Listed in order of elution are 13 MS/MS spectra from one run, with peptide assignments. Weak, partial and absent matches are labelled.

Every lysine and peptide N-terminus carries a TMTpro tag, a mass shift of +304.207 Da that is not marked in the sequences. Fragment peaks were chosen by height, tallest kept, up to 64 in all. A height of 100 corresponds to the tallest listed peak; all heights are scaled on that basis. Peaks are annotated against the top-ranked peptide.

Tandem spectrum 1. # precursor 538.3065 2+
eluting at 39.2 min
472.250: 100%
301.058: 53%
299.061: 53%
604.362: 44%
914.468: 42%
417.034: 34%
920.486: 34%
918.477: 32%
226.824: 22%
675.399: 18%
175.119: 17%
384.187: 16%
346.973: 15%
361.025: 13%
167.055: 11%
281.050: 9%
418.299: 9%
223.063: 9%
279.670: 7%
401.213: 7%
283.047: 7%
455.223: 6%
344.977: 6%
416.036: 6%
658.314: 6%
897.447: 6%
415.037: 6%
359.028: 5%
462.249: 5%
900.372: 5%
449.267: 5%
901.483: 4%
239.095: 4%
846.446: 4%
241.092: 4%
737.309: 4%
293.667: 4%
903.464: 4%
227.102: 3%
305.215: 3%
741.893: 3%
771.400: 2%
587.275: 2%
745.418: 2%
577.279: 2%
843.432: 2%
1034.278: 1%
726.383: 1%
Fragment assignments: 175.119 [y1 +R]; 401.213 [y3 +PE]; 472.250 [y4 +A]; 587.275 [y5 +D]; 658.314 [y6 +A]; 418.299 [b1 +L]; 604.362 [b3 +AD]; 675.399 [b4 +A]; 384.187 [y3-NH3]; 455.223 [y4-NH3]; 305.215 [intact tag]
ID: LADAPER (confidence 80%)
Observed mass: 1074.598 Da

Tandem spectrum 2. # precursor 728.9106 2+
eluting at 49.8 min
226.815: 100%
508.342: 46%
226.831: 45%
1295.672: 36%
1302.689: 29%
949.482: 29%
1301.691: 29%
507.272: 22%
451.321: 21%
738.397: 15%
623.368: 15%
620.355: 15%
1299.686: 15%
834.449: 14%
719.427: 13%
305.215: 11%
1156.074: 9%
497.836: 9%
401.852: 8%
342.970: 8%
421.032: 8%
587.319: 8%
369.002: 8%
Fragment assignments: 451.321 [y1 +K]; 508.342 [y2 +G]; 623.368 [y3 +D]; 738.397 [y4 +D]; 719.427 [b4]; 834.449 [b5 +D]; 949.482 [b6 +D]; 305.215 [intact tag]
ID: TALEDDGK (confidence 80%)
Observed mass: 1455.807 Da

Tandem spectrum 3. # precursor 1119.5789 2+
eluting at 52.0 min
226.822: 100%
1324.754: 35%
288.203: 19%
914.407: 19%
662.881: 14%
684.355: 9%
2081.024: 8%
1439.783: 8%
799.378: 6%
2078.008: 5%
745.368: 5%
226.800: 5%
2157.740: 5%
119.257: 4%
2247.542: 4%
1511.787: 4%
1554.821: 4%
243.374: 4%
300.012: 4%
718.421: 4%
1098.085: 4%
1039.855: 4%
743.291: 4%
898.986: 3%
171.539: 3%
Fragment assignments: 288.203 [y2 +LR]; 1324.754 [y8]; 662.881 [y8++]; 1439.783 [y9 +D]; 1554.821 [y10 +D]; 684.355 [b3 +TYD]; 799.378 [b4 +D]; 914.407 [b5 +D]
ID: TYDDDPTKYQDLR (confidence 90%)
Precursor mass error: -1.3 ppm | Observed mass: 2237.143 Da | Stretches of unproven order: T1-D3, P6-D11, L12-R13

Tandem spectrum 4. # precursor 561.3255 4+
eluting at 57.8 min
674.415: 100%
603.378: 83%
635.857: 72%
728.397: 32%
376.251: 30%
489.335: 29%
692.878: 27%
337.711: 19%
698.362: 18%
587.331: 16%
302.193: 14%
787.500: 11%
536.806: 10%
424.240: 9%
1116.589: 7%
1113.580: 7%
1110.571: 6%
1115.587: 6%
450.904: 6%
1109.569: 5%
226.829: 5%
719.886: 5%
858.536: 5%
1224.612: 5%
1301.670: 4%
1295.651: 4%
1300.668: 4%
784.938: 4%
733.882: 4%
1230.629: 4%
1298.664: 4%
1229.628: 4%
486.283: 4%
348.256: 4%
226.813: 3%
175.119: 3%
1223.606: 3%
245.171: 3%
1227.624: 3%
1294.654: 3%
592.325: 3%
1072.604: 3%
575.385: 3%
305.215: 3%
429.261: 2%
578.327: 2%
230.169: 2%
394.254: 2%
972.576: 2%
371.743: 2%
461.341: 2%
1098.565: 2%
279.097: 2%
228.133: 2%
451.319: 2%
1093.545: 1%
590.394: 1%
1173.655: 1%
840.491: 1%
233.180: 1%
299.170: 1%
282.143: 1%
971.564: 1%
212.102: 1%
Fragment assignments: 175.119 [y1 +R]; 429.261 [y4++ +SYK]; 971.564 [y5 +N]; 486.283 [y5++]; 1072.604 [y6 +T]; 536.806 [y6++]; 1173.655 [y7 +T]; 587.331 [y7++]; 635.857 [y8++ +P]; 424.240 [y8+++]; 692.878 [y9++ +N]; 728.397 [y10++ +A]; 784.938 [y11++ +L]; 376.251 [b1 +A]; 489.335 [b2 +I]; 603.378 [b3 +N]; 674.415 [b4 +A]; 787.500 [b5 +L]; 858.536 [b6 +A]; 972.576 [b7 +N]; 590.394 [y2-NH3]; 840.491 [y4-NH3]; 578.327 [y7-H2O++]; 719.886 [y10-NH3++]; 348.256 [a1]; 461.341 [a2]; 575.385 [a3]; 212.102 [int NP]; 228.133 [int IN]; 299.170 [int INA]; 305.215 [intact tag]
ID: AINALANPTTNSYKR (confidence 99%)
Precursor mass error: +0.1 ppm | Observed mass: 2241.273 Da | Stretches of unproven order: S12-K14

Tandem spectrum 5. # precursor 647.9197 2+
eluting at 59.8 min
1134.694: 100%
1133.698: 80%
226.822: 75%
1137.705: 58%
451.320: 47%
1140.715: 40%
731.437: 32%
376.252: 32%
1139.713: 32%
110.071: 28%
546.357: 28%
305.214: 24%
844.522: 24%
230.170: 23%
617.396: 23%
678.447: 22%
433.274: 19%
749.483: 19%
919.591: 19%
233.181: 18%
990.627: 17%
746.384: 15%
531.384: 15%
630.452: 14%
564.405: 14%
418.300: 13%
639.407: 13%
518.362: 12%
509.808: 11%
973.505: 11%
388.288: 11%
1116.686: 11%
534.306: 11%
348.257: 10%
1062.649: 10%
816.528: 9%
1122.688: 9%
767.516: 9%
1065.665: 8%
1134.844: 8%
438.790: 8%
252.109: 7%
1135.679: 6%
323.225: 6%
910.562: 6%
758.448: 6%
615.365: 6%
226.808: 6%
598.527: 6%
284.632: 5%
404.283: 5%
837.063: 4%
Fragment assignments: 451.320 [y1 +K]; 564.405 [y2 +L]; 678.447 [y3 +N]; 749.483 [y4 +A]; 919.591 [y6 +GL]; 376.252 [b1 +A]; 433.274 [b2 +G]; 546.357 [b3 +L]; 617.396 [b4 +A]; 731.437 [b5 +N]; 844.522 [b6 +L]; 348.257 [a1]; 518.362 [a3]; 816.528 [a6]; 639.407 [precursor-NH3++]; 305.214 [intact tag]
ID: AGLANLK (confidence 85%)
Precursor mass error: -1.3 ppm | Observed mass: 1293.825 Da | Stretches of unproven order: none

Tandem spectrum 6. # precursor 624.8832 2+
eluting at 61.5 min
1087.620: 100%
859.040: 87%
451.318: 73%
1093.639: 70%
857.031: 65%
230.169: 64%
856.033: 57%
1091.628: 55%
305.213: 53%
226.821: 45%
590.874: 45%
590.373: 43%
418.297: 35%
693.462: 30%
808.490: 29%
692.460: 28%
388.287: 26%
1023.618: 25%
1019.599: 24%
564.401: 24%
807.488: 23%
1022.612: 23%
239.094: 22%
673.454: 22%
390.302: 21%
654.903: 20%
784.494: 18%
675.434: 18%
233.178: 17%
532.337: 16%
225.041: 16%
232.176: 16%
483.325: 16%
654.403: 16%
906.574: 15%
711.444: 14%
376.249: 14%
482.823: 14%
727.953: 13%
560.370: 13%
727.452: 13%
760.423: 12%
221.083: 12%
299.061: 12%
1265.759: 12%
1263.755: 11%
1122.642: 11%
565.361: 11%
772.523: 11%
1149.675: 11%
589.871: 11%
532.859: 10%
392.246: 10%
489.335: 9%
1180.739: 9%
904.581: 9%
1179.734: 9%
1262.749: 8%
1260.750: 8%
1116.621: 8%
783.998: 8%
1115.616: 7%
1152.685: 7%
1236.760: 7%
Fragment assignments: 760.423 [y8]; 376.249 [b1 +A]; 489.335 [b2 +I]; 560.370 [b3 +A]; 673.454 [b4 +L]; 772.523 [b5 +V]; 305.213 [intact tag]
ID: AIALVTGGSR (confidence 65%)
Observed mass: 1247.752 Da

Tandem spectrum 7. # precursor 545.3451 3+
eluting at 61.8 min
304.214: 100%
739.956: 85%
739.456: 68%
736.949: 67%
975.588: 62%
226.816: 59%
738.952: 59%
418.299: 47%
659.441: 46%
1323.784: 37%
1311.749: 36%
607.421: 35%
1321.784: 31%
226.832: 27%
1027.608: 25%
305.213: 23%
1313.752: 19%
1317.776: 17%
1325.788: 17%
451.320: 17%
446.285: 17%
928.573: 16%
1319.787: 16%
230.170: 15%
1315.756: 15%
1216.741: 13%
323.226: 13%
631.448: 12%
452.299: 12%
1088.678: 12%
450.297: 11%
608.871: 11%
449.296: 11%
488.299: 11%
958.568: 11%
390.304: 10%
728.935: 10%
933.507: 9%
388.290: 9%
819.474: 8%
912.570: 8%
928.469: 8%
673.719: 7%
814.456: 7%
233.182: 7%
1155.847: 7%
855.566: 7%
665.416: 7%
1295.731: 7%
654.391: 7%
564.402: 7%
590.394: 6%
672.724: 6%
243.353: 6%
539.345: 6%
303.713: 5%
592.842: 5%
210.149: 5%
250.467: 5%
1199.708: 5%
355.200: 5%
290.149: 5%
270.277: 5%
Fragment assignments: nothing assigned
ID: unidentified
Observed mass: 1633.013 Da

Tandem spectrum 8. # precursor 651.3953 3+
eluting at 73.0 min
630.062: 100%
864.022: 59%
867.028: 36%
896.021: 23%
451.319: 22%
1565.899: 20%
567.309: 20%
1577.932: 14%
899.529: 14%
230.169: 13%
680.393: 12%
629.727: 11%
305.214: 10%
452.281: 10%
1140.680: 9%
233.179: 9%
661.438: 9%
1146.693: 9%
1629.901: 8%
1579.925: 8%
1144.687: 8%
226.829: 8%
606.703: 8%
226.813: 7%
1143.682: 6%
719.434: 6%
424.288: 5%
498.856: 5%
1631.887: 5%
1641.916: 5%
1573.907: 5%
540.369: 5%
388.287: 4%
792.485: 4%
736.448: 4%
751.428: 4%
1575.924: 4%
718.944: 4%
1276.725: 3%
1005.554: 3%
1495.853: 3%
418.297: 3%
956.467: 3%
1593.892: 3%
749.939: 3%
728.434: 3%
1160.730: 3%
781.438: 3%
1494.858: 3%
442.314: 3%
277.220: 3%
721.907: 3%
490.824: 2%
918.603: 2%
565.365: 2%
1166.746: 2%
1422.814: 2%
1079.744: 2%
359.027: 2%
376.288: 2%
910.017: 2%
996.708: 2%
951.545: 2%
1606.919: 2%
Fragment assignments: 451.319 [y1 +K]; 442.314 [y2++ +K]; 996.708 [y3 +L]; 498.856 [y3++]; 452.281 [b1 +F]; 567.309 [b2 +D]; 680.393 [b3 +L]; 956.467 [b5 +EM[+15.9949]]; 751.428 [b7++ +LK]; 1079.744 [y4-CH4SO]; 1005.554 [b6-CH4SO]; 424.288 [a1]; 630.062 [precursor-CH4SO+++]; 305.214 [intact tag]
ID: FDLEM[+15.9949]LKK (confidence 90%)
Precursor mass error: +0.3 ppm | Observed mass: 1951.164 Da | Stretches of unproven order: E4-M5

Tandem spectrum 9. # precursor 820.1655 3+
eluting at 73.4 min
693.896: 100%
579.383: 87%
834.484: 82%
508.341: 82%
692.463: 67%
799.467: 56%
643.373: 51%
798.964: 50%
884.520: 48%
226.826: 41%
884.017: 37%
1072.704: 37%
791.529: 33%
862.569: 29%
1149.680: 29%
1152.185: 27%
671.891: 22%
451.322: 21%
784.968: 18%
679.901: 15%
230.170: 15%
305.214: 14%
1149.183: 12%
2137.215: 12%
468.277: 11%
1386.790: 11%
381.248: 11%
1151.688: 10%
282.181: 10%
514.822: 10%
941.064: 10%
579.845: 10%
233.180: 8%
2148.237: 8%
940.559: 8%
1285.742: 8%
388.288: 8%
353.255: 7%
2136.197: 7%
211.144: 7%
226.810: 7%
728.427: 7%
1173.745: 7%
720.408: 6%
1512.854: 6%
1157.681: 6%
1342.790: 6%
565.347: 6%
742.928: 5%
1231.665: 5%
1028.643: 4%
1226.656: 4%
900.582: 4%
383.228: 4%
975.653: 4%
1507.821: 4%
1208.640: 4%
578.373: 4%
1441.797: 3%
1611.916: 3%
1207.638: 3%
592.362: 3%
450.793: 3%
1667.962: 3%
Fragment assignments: 451.322 [y1 +K]; 508.341 [y2 +G]; 579.383 [y3 +A]; 692.463 [y4 +I]; 791.529 [y5 +V]; 862.569 [y6 +A]; 975.653 [y7 +L]; 1072.704 [y8 +P]; 1173.745 [y9 +T]; 468.277 [b1 +Y]; 900.582 [b2 +K]; 450.793 [b2++]; 1028.643 [b3 +Q]; 514.822 [b3++]; 1157.681 [b4 +E]; 1285.742 [b5 +Q]; 643.373 [b5++]; 1386.790 [b6 +T]; 693.896 [b6++]; 798.964 [b8++ +PL]; 1667.962 [b9 +A]; 834.484 [b9++]; 884.017 [b10++ +V]; 940.559 [b11++ +I]; 578.373 [y9-H2O++]; 211.144 [int PL]; 282.181 [int PLA]; 381.248 [int PLAV]; 383.228 [int TPLA]; 305.214 [intact tag]; 799.467 [b8++ 13C]; 884.520 [b10++ 13C]; 941.064 [b11++ 13C]
ID: YKQEQTPLAVIAGK (confidence 99%)
Precursor mass error: -1.2 ppm | Observed mass: 2457.475 Da | Stretches of unproven order: none

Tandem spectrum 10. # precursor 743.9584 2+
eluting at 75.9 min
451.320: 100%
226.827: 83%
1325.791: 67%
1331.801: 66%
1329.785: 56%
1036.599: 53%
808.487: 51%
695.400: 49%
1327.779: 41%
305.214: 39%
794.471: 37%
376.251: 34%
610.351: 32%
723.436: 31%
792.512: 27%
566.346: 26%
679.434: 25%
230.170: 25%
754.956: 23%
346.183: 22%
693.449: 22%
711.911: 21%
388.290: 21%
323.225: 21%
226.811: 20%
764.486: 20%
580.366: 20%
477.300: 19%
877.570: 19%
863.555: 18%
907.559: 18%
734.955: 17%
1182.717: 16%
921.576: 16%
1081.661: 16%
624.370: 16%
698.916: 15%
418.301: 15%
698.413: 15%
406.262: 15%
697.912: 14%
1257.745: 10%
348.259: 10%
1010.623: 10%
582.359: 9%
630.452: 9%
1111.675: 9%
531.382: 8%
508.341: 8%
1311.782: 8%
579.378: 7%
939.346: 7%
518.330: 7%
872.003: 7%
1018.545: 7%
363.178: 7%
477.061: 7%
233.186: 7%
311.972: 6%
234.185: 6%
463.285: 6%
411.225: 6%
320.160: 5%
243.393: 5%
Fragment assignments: 451.320 [y1 +K]; 566.346 [y2 +D]; 679.434 [y3 +I]; 792.512 [y4 +L]; 863.555 [y5 +A]; 1010.623 [y6 +F]; 1111.675 [y7 +T]; 376.251 [b1 +A]; 477.300 [b2 +T]; 624.370 [b3 +F]; 695.400 [b4 +A]; 808.487 [b5 +L]; 921.576 [b6 +I]; 1036.599 [b7 +D]; 348.259 [a1]; 734.955 [precursor-H2O++]; 320.160 [int TFA]; 305.214 [intact tag]
ID: ATFALIDK (confidence 95%)
Precursor mass error: -2.0 ppm | Observed mass: 1485.902 Da | Stretches of unproven order: none

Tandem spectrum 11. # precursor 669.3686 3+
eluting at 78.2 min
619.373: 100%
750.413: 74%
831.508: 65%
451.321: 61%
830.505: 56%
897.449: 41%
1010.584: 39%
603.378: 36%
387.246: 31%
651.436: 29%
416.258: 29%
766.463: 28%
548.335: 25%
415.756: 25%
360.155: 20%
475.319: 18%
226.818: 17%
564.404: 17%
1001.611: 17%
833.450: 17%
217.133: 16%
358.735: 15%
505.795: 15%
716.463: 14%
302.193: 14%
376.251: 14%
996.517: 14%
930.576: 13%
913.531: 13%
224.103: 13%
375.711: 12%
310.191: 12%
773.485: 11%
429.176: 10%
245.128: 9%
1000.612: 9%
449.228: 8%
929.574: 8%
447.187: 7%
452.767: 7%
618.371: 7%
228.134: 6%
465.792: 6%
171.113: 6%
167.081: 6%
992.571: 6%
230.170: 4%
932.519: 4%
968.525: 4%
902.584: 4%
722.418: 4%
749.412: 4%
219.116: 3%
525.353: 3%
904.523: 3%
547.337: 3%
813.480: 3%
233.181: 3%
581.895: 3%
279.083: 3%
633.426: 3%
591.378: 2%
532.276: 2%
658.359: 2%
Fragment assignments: 451.321 [y1 +K]; 564.404 [y2 +I]; 651.436 [y3 +S]; 766.463 [y4 +D]; 913.531 [y5 +F]; 1010.584 [y6 +P]; 505.795 [y6++]; 376.251 [b1 +A]; 548.335 [b3 +TA]; 619.373 [b4 +A]; 750.413 [b5 +M]; 897.449 [b6 +M[+15.9949]]; 996.517 [b7 +V]; 633.426 [y3-H2O]; 992.571 [y6-H2O]; 833.450 [b6-CH4SO]; 932.519 [b7-CH4SO]; 591.378 [a4]; 722.418 [a5]; 968.525 [a7]; 217.133 [int PF-CO]; 245.128 [int PF]; 279.083 [int MM[+15.9949]]; 360.155 [int PFD]; 447.187 [int PFDS]
ID: ATAAMM[+15.9949]VPFDSIK (confidence 99%)
Precursor mass error: -1.7 ppm | Observed mass: 2005.084 Da | Stretches of unproven order: T2-A3

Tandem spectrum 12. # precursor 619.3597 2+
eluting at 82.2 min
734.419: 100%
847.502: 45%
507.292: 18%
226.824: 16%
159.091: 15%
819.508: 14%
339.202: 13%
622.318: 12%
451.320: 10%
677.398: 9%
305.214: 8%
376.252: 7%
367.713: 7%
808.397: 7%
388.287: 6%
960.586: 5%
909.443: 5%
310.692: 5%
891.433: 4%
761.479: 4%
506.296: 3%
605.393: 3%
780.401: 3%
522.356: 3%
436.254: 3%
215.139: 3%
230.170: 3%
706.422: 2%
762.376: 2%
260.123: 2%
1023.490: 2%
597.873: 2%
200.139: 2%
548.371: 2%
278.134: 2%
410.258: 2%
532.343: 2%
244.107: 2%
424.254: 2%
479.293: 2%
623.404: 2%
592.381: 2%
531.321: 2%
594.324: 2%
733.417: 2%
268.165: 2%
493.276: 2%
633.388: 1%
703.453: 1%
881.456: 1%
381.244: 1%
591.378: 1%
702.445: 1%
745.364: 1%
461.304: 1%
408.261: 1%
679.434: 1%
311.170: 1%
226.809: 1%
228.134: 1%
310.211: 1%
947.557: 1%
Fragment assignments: 278.134 [y3 +TAS]; 376.252 [b1 +A]; 507.292 [b2 +M]; 677.398 [b4 +IG]; 734.419 [b5 +G]; 847.502 [b6 +I]; 960.586 [b7 +L]; 260.123 [y3-H2O]; 479.293 [a2]; 592.381 [a3]; 706.422 [a5]; 819.508 [a6]; 215.139 [int LT]; 228.134 [int IGG]; 305.214 [intact tag]
ID: AMIGGILTAS (confidence 90%)
Precursor mass error: -1.9 ppm | Observed mass: 1236.705 Da | Stretches of unproven order: I3-G4, T8-S10

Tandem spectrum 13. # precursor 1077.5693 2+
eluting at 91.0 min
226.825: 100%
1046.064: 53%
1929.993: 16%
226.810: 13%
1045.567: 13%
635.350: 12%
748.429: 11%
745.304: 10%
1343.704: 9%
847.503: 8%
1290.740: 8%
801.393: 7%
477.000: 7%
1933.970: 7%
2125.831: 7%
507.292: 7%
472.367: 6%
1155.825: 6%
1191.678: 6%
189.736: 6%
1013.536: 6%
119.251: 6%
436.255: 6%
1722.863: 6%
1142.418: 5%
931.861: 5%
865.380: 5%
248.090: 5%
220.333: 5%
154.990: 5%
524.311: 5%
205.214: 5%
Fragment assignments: 436.255 [b1 +M]; 507.292 [b2 +A]; 635.350 [b3 +Q]; 748.429 [b4 +L]; 847.503 [b5 +V]; 801.393 [y7-CH4SO]; 1045.567 [precursor-CH4SO++]
ID: MAQLVTELVPTMDM[+15.9949]VR (confidence 55%); or MAQLVTELVPTM[+15.9949]DMVR (confidence 35%)
Observed mass: 2153.124 Da

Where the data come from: Digestion of the proteins employed trypsin. The mass spectrometer was Orbitrap Fusion Lumos.